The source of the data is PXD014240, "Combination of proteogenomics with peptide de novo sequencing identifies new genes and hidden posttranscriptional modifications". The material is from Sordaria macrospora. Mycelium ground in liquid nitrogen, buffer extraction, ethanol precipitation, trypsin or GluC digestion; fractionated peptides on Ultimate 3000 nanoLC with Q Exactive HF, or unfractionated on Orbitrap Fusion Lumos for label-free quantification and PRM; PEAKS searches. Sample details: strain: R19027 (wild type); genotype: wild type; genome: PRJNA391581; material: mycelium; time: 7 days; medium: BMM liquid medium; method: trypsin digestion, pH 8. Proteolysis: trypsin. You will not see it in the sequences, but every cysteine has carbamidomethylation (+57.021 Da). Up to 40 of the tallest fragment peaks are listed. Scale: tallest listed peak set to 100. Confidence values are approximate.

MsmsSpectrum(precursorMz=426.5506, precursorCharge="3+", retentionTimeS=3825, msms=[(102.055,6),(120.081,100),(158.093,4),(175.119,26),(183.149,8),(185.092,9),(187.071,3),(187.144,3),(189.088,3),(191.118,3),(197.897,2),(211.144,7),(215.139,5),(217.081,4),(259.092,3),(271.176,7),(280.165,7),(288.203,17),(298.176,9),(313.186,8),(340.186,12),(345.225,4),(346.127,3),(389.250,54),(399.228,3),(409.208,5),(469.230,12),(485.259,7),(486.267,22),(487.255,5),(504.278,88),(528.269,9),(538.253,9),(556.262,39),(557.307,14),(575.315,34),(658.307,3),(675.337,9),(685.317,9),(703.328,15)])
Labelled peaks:
175.119,y(1) +R
288.203,y(2) +L
389.250,y(3) +T
504.278,y(4) +D
575.315,y(5) +A
185.092,b(2) +SP
298.176,b(3) +L
556.262,b(5) +EE
703.328,b(6) +F
158.093,y(1)-NH3
271.176,y(2)-NH3
486.267,y(4)-H2O
487.255,y(4)-NH3
557.307,y(5)-H2O
280.165,b(3)-H2O
409.208,b(4)-H2O
538.253,b(5)-H2O
685.317,b(6)-H2O
528.269,a(5)
675.337,a(6)
183.149,int PL-CO
187.071,int AD
187.144,int TL-CO
189.088,int DT-CO
211.144,int PL
215.139,int TL
217.081,int DT
259.092,int EE
340.186,int PLE
469.230,int PLEE
102.055,Imm-E
120.081,Imm-F
Candidate peptides:
1. SPLEEFADTLR (prob. 99%)
Molecular formula: C56H88N14O20
Monoisotopic mass: 1276.6299 Da
Error: +0.0 ppm
Intensity explained: 94%
Bond coverage: 8 of 10
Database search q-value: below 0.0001
Source protein: Small ribosomal subunit protein uS5 (SMACR_07419, A0A8S8ZMB3)
Position in protein: 248-258
Neutral mass: 1276.630 Da